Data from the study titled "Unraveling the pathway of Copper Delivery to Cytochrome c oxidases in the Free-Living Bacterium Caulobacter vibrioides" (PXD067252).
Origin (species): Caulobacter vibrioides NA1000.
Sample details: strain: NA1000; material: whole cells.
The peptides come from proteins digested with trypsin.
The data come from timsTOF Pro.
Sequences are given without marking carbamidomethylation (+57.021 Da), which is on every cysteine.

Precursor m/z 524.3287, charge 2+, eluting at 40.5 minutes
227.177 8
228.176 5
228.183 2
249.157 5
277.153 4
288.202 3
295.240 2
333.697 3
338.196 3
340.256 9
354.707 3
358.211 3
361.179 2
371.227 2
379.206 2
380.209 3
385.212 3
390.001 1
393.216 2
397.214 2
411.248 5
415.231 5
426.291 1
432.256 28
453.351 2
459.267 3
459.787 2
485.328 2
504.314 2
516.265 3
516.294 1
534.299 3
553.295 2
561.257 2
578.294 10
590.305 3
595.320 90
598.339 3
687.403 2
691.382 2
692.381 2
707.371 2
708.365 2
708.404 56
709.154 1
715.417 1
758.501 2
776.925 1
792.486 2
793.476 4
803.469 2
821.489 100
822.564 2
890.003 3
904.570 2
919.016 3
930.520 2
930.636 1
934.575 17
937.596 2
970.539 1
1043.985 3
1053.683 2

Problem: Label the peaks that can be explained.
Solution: 288.20 = y2, 432.26 = y4, 595.32 = y5, 708.40 = y6, 354.71 = y6(2+), 821.49 = y7, 411.25 = y7(2+), 934.58 = y8, 227.18 = b2, 340.26 = b3, 453.35 = b4, 358.21 = y3-NH3, 415.23 = y4-NH3, 578.29 = y5-NH3, 691.38 = y6-NH3, 803.47 = y7-H2O, 277.15 = int. LY

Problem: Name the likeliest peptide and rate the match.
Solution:
1. ILLLYGSLR: very high, 99%

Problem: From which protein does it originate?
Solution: NADPH-dependent FMN reductase ArsH (CCNA_01574, A0A0H3C6Z4), residues 32 to 40.